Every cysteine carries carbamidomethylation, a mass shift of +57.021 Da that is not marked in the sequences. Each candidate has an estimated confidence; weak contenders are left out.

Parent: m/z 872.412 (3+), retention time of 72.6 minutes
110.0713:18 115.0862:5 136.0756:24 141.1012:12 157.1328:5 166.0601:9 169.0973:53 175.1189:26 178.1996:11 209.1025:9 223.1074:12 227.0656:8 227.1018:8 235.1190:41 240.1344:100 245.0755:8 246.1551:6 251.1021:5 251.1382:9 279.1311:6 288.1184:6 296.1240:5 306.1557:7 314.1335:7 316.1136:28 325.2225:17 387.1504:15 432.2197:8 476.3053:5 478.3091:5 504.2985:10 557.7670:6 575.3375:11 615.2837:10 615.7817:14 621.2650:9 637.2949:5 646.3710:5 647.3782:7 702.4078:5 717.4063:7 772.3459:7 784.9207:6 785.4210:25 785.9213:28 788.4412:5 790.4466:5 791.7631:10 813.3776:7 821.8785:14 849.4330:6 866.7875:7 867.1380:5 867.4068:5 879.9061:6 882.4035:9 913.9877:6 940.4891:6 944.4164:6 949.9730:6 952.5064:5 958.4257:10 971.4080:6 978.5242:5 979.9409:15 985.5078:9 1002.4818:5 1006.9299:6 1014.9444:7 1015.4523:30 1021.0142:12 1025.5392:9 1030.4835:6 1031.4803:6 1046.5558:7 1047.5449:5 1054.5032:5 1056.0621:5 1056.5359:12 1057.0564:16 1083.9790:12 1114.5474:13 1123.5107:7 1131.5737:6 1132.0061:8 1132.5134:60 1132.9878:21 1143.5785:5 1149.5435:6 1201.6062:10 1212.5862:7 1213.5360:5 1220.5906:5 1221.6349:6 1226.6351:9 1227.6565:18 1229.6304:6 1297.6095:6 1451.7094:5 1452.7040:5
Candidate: PAAIPHAAEDIQGDDRWMSQHNR [secure]
Formula: C110H167N37O36S | Calculated monoisotopic mass: 2614.2095 Da | Explained intensity: 33% | Bond coverage: 11 of 22 | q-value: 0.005 | Taxon: Mus musculus | Cleavage: one end was not made by the enzyme | Order taken from the database: P1-A2, P5-H6, A7-D10, I11-D14, M18-S19, Q20-N22
Peak annotations: 110.0713 is imm H | 141.1012 is a2 | 169.0973 is b2 | 175.1189 is y1 | 240.1344 is b3 | 306.1557 is int(PHA) | 316.1136 is int(AED) | 387.1504 is int(AAED) | 557.7670 is y8 2+ | 615.2837 is y9 2+ | 615.7817 is y9 2+ isotope | 621.2650 is int(PHAAED) | 772.3459 is y6 | 813.3776 is y13-NH3 2+ | 821.8785 is y13 2+ | 958.4257 is y7 | 1014.9444 is y17 2+ | 1031.4803 is b19 2+ | 1114.5474 is y8 | 1123.5107 is y19-NH3 2+ | 1132.0061 is y19 2+

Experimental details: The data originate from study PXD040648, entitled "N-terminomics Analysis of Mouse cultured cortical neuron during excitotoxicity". The sample comes from Mus musculus. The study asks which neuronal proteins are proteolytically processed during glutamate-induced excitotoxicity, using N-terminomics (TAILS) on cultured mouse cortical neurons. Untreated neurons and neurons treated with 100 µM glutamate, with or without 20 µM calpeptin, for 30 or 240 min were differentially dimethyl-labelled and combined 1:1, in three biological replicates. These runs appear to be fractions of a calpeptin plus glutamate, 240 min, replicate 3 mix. Experimental condition: strain: C57BL/6; material: primary cortical neurons (embryonic, 7 days in vitro); medium: neurobasal medium with B27; extract: N-terminal peptide enrichment (TAILS); fraction: fraction 2. The digesting enzyme was trypsin. Instrument = LTQ Orbitrap; fragmentation = HCD.